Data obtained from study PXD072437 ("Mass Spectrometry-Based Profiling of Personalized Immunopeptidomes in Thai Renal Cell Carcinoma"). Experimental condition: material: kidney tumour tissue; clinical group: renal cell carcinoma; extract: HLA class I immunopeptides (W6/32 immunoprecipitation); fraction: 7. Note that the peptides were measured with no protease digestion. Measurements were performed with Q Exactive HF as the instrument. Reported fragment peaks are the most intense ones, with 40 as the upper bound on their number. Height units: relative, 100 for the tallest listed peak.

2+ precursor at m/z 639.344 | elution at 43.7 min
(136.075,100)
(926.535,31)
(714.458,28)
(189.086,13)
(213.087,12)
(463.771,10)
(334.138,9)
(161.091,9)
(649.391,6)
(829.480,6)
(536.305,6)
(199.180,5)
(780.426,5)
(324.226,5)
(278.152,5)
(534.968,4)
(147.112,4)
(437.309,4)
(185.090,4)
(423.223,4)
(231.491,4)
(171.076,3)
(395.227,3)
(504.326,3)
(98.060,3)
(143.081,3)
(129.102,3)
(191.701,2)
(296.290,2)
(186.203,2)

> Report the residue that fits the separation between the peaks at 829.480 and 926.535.
Subtraction gives 97.055, which matches the residue mass of proline (P) (97.053).

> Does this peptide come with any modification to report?
No, none.

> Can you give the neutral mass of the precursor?
1276.673 Da, the result of (m/z minus 1.00728) times 2.

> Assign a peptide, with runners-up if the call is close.
TSYPDPILLMK
Estimated probability: 99%

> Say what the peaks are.
y1-H2O	129.102
immonium Y	136.075
y1	147.112
a2	161.091
b2-H2O	171.076
int PD-CO	185.090
b2	189.086
int PD	213.087
y2	278.152
int PIL	324.226
b3-H2O	334.138
int PDPI	423.223
int PILL	437.309
y8^2+	463.771
y4	504.326
y9-H2O^2+	536.305
int PDPILL	649.391
y6	714.458
y7	829.480
y8	926.535

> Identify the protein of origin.
Tumor necrosis factor ligand superfamily member 10 (TNFSF10, P50591), residues 214 to 224.